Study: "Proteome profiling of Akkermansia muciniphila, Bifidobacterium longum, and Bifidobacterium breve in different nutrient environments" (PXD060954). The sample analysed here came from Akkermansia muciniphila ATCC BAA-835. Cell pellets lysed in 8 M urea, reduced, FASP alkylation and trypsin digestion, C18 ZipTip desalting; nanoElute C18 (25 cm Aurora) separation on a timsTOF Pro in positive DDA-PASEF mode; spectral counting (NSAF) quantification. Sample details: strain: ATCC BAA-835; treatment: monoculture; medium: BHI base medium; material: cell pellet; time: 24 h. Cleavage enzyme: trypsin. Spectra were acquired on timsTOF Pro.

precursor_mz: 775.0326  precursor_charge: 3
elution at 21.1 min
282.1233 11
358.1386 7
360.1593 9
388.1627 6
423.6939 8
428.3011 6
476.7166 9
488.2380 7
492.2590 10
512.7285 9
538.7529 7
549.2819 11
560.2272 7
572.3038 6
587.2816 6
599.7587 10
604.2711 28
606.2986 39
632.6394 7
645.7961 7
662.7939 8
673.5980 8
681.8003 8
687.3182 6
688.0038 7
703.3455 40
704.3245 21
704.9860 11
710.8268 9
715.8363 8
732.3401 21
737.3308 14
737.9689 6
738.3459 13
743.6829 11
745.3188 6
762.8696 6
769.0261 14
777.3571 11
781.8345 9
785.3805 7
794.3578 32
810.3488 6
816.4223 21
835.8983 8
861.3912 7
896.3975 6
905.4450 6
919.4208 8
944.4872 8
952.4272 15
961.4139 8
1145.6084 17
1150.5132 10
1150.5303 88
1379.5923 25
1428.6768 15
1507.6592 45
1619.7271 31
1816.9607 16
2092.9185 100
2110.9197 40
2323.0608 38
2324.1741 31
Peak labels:
- 476.7166: y10++
- 492.2590: y4
- 549.2819: y5
- 572.3038: b5
- 606.2986: y6
- 703.3455: b6
- 732.3401: int PDFMIQ
- 737.3308: y7
- 745.3188: y16-H2O++
- 769.0261: precursor-H2O+++
- 794.3578: y8
- 816.4223: b7
- 944.4872: b8
- 952.4272: y10
- 1150.5303: y12
- 1379.5923: y15
- 1428.6768: b14
- 1507.6592: y16
- 2092.9185: y21-H2O
- 2110.9197: y21
- 2323.0608: precursor
First choice: VIPDFMIQGGDPTGTGMGGPGYR
Confidence in the match: secure
Mods: none
Formula: C101H155N27O32S2
Calculated monoisotopic mass: 2322.0773 Da
Bonds covered: 13 of 22
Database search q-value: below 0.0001
Organism: Akkermansia muciniphila